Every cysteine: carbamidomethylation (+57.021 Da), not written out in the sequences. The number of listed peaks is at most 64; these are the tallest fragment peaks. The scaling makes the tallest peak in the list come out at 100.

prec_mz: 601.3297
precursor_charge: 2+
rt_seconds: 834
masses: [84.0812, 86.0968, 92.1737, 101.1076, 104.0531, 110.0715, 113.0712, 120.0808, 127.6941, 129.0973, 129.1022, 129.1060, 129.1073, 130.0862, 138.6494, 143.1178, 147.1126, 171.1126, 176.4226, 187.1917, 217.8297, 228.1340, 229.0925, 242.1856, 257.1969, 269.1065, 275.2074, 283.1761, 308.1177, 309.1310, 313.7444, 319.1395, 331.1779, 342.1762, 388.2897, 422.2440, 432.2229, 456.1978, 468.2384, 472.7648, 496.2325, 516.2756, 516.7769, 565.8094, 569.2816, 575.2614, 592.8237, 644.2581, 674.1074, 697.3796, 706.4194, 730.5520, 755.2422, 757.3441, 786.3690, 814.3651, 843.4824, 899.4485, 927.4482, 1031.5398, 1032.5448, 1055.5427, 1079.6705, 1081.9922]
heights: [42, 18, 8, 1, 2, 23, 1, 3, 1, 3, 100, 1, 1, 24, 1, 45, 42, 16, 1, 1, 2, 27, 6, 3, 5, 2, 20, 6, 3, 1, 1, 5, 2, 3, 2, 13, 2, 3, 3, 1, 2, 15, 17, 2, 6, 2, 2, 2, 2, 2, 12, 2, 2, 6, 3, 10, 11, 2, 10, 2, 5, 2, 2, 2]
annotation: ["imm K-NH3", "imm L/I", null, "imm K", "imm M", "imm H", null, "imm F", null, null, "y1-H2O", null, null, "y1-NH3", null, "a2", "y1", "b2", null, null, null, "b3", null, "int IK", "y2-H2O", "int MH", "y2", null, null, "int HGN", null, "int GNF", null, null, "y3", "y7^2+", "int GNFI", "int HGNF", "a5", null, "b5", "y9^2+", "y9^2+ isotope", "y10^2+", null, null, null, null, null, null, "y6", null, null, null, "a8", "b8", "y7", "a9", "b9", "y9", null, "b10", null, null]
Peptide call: AVGMHGNFIKK
Conf.: very high
PTMs: none | Calculated mass: 1200.6437 Da | Backbone bonds with an ion: 8 of 10 | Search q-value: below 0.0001 | Protein match: Trimethylamine-N-oxide reductase (torA, B6ES41) | Observed mass: 1200.645 Da | Residues the ladder does not order: G6-F8

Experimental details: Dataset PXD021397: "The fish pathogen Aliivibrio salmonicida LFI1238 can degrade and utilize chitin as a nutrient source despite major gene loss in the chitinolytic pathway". The sample under study is from Aliivibrio salmonicida LFI1238. Recorded for this sample: strain: LFI1238; medium: minimal medium with 1% beta-chitin as sole carbon source; time: mid-exponential phase. Digest: trypsin. Measured on Q Exactive (HCD).